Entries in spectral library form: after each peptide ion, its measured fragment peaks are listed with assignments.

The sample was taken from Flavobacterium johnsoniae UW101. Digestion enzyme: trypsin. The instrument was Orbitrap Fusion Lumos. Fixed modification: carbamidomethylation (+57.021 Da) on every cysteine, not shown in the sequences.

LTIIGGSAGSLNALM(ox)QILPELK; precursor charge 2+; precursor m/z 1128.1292
187.143(100) [a2], 197.127(184) [b2-H2O]
199.106(48) [PE-CO internal], 199.179(93) [II-CO internal]
215.137(246) [b2], 227.101(247) [PE internal]
227.174(52) [II internal], 242.185(38) [y2-H2O]
254.148(49), 255.107(36)
260.195(380) [y2], 273.117(35) [GGSA internal]
276.100(55) [M(ox)Q internal], 283.200(42)
310.211(585) [b3-H2O], 311.170(60)
325.184(36), 328.221(107) [b3]
329.180(50) [AGSL internal], 340.184(228) [LPE internal]
367.231(93), 368.190(41)
371.227(68) [y3-H2O], 386.202(38) [SLNA internal]
389.183(79) [LM(ox)Q internal], 398.203(42)
413.310(59), 424.252(62)
425.211(36), 443.222(42)
450.270(46), 453.269(42) [ILPE internal]
468.278(58) [y4-H2O], 481.274(39)
486.289(999) [y4], 493.276(43)
502.267(45) [LM(ox)QI internal], 511.285(55)
512.243(58), 564.311(51)
581.361(35) [y5-H2O], 582.318(57)
599.373(311) [y5], 623.347(40)
639.343(42), 712.455(74) [y6]
774.373(43), 810.405(43)
823.492(44) [y7-NH3], 839.454(35) [b10-H2O]
840.513(63) [y7], 923.550(99) [y8-CH4SO]
987.548(93) [y8], 1100.632(53) [y9]
1107.669(41) [y10-CH4SO], 1171.675(47) [y10]
1221.705(78) [y11-CH4SO], 1265.675(38)
1267.656(43), 1285.711(49) [y11]
1478.846(78) [y14-CH4SO], 1479.851(82) [y14-CH4SO isotope]
1542.836(39) [y14], 1750.950(58) [y18-CH4SO]
Match confidence: high

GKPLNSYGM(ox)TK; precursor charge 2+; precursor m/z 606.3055
115.024(53), 124.874(61)
126.316(64), 128.149(60)
129.101(999) [y1-H2O], 140.255(67)
147.112(84) [y1], 151.511(75)
169.096(113) [b2-NH3], 175.118(94)
178.210(94), 183.148(461) [PL-CO internal]
186.122(405) [b2], 211.142(185) [PL internal]
211.860(78), 255.943(85)
322.871(84), 452.214(133) [y4]
482.247(107), 505.236(124) [y9-NH3++]
513.748(727) [y9++], 551.281(89) [y5-CH4SO]
615.279(113) [y5], 638.311(135) [y6-CH4SO]
702.307(214) [y6], 752.353(284) [y7-CH4SO]
816.351(701) [y7], 929.435(176) [y8]
962.487(493) [y9-CH4SO], 1019.456(108)
1026.486(630) [y9]
Match confidence: high

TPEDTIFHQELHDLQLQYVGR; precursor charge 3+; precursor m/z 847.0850
171.112(320) [a2], 175.118(104) [y1]
199.107(378) [b2], 227.102(200) [PE internal]
232.139(182) [y2], 242.149(75) [LQ internal]
251.149(62) [LH internal], 253.092(142) [HD internal]
266.124(123) [HQ internal], 285.133(188) [FH internal]
310.139(79) [b3-H2O], 328.113(80) [EDT-H2O internal]
328.149(86) [b3], 331.207(119) [y3]
342.128(353) [PED internal], 346.123(70) [EDT internal]
366.176(81) [LHD internal], 395.165(81) [HQE internal]
413.193(115) [FHQ internal], 425.165(178) [b4-H2O]
443.175(283) [b4], 494.270(235) [y4]
508.249(83) [HQEL internal], 526.212(95) [b5-H2O]
542.234(97) [FHQE internal], 544.223(88) [b5]
614.822(115) [y10++], 622.328(350) [y5]
639.296(71) [b6-H2O], 655.317(108)
731.830(108), 735.411(464) [y6]
742.347(72), 743.336(62)
760.337(99), 782.354(68) [b13++]
790.908(71) [y13-H2O++], 791.405(132) [y13-NH3++]
813.402(85) [y20+++], 863.469(542) [y7]
868.442(247) [y14++], 871.390(113)
907.401(119), 941.976(174) [y15++]
942.477(225) [y15++ isotope], 976.552(957) [y8]
998.516(83) [y16++], 1049.040(89) [y17++]
1069.491(62) [b9], 1074.553(87) [y9-NH3]
1091.577(999) [y9], 1097.485(91)
1106.554(128) [y18++], 1171.075(98) [y19++]
1198.529(88) [b10], 1210.571(82)
1211.595(86), 1228.635(689) [y10]
1311.613(63) [b11], 1341.718(339) [y11]
1470.758(338) [y12], 1581.794(130) [y13-NH3]
1598.815(207) [y13], 1735.873(85) [y14]
Match confidence: high

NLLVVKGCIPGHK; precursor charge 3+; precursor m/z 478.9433
129.101(621) [y1-H2O], 130.085(116) [y1-NH3]
138.090(48), 141.101(38)
147.112(203) [y1], 155.117(134)
171.148(103) [VV-CO internal], 175.118(54)
178.210(34), 183.112(179)
185.164(194) [LV-CO internal], 186.086(82)
199.143(44) [VV internal], 199.179(42)
200.138(999) [a2], 201.122(49)
213.159(222) [LV internal], 216.051(34)
219.626(35) [y4++], 226.154(49)
228.133(214) [b2], 228.169(122) [VK internal]
244.164(248), 254.149(59)
266.160(76) [y2-H2O], 279.169(38)
282.181(34), 284.170(89) [y2]
292.138(67) [PGH internal], 310.149(53)
328.185(36), 341.217(124) [b3]
420.235(107) [y4-H2O], 421.721(51)
438.245(611) [y4], 439.735(50)
440.229(46) [y8-NH3++], 448.741(258) [y8++]
456.680(34), 470.277(34)
471.243(34), 498.274(192) [y9++]
547.810(169) [y10++], 551.329(56) [y5]
591.874(34), 595.343(37)
600.341(45), 604.351(151) [y11++]
622.276(45), 657.291(37)
657.377(70), 666.887(41)
684.426(55), 727.410(59)
750.369(105), 768.380(524) [y7]
770.376(73), 770.452(60)
809.417(49), 810.933(35)
827.484(61), 842.437(155)
896.474(256) [y8], 995.542(161) [y9]
Match confidence: high